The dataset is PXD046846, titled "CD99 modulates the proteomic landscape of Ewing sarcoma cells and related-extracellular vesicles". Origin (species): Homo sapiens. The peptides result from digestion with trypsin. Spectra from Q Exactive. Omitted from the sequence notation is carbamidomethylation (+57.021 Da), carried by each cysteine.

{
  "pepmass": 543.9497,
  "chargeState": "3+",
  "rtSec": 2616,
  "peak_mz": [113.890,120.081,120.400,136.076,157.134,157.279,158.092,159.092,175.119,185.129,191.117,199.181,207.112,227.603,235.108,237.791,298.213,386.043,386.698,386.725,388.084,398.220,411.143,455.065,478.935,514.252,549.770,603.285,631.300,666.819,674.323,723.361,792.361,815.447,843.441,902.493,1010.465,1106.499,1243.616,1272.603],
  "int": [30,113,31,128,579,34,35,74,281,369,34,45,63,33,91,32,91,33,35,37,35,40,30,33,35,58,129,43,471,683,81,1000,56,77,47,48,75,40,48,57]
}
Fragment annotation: -
Shortlist: no confident match